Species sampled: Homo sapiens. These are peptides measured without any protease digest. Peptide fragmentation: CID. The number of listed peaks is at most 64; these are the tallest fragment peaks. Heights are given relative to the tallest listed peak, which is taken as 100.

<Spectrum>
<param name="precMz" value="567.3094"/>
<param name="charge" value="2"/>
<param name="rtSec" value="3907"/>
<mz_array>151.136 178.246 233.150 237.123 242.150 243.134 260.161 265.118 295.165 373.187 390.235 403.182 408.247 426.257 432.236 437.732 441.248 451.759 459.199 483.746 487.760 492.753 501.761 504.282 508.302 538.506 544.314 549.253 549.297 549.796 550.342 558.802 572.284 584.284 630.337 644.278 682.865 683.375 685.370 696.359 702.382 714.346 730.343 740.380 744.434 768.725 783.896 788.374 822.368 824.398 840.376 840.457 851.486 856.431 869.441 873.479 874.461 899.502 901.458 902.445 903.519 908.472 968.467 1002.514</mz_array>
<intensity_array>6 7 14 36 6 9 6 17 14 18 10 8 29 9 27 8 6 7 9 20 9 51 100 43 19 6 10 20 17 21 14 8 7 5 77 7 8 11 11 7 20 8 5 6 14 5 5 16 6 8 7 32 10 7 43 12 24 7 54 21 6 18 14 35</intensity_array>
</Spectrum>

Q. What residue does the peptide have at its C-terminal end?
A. It is leucine or isoleucine (L/I).

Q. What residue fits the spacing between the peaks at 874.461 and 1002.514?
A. Peak-to-peak difference 128.053; matches glutamine (Q), residue mass 128.059.

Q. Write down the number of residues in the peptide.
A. Residues: 9.

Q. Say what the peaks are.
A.
* 260.161 = y(2) +QL
* 504.282 = y(4) +PF
* 702.382 = y(6) +PT
* 432.236 = b(3) +RQF
* 630.337 = b(5) +PT
* 874.461 = b(7) +PF
* 437.732 = b(7)++
* 1002.514 = b(8) +Q
* 501.761 = b(8)++
* 242.150 = y(2)-H2O
* 243.134 = y(2)-NH3
* 492.753 = b(8)-H2O++
* 558.802 = parent-NH3++
* 373.187 = int QFP

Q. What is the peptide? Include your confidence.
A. RQFPTPFQL
How sure: 0.99